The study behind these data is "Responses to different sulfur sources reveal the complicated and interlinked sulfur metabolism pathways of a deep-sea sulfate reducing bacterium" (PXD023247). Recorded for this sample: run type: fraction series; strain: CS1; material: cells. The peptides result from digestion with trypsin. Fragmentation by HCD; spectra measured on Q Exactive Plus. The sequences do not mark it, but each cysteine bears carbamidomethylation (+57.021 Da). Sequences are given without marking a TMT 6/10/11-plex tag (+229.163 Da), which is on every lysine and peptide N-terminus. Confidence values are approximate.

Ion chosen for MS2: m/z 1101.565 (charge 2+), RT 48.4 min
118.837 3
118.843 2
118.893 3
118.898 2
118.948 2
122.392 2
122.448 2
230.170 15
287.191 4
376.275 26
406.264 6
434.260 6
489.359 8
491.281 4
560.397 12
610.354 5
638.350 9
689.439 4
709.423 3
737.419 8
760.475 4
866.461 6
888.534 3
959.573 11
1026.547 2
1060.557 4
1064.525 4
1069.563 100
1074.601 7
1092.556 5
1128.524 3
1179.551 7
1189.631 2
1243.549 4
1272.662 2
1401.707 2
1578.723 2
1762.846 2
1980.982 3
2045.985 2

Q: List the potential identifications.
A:
1) GFGFVEM[Oxidation]DDAGAAEAIK | 99%

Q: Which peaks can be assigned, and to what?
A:
230.170	tag ion
287.191	b1
376.275	y1
406.264	a2
434.260	b2
489.359	y2
491.281	b3
560.397	y3
610.354	a4
638.350	b4
689.439	y4
709.423	a5
737.419	b5
760.475	y5
866.461	b6
888.534	y7
959.573	y8
1064.525	b8-CH4SO
1069.563	precursor-CH4SO(2+)
1074.601	y9
1092.556	precursor-H2O(2+)
1128.524	b8
1179.551	b9-CH4SO
1189.631	y10
1243.549	b9
1272.662	y11-CH4SO
1401.707	y12-CH4SO
1578.723	b14-CH4SO
1762.846	b16-CH4SO

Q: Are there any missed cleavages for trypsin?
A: The peptide contains none.

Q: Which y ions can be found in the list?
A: y1, y2, y3, y4, y5, y7, y8, y9 and y10.